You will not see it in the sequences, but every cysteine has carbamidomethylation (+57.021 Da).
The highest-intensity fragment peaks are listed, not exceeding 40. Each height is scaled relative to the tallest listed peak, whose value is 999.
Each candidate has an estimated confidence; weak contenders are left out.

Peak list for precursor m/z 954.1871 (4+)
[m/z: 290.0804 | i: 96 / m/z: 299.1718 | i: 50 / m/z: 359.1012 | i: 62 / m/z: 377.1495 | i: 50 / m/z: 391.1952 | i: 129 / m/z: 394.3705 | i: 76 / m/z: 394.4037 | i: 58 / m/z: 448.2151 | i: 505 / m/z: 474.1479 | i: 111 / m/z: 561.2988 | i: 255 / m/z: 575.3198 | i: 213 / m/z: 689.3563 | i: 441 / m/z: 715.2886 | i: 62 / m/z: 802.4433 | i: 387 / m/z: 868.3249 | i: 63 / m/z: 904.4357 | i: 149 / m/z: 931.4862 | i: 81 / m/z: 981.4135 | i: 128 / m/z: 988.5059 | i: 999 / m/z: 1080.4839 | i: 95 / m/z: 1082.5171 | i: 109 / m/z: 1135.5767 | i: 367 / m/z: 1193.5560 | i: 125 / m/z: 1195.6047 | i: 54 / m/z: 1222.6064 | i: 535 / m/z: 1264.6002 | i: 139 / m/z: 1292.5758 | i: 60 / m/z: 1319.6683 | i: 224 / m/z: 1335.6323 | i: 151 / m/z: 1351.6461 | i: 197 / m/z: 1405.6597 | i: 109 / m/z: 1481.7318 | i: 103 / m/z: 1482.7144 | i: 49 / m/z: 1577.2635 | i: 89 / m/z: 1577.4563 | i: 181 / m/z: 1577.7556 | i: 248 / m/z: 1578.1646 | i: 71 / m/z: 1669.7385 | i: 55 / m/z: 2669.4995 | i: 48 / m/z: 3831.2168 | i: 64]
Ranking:
1) TQM(ox)ACGGSVQTTVHGLSDNALGTCESFGEIQIGSER, 0.90
Chemical formula: C154H249N47O60S3
Calculated mass: 3812.7040 Da
Intensity explained: 59%
Protein: T-complex protein 1 subunit eta (A0A3Q0KPW4)
Residues: 323-358
Observed mass: 3812.719 Da
Stretches of unproven order: T1-M3, A4-L21, G22-C24, S34-R36
Ions assigned: 290.0804 [internal-CE], 299.1718 [internal-NAL], 377.1495 [b3+], 391.1952 [y3+], 448.2151 [y4+], 561.2988 [y5+], 689.3563 [y6+], 802.4433 [y7+], 931.4862 [y8+], 988.5059 [y9+], 1135.5767 [y10+], 1222.6064 [y11+], 1351.6461 [y12+], 1669.7385 [y15+]

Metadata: Taxonomy: Schistosoma mansoni. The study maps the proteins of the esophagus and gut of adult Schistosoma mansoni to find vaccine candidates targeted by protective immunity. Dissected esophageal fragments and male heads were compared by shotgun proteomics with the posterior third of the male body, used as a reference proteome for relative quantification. Experimental condition: material: esophageal fragment; time: adult, 45 days after mouse infection. Digestion enzyme: trypsin.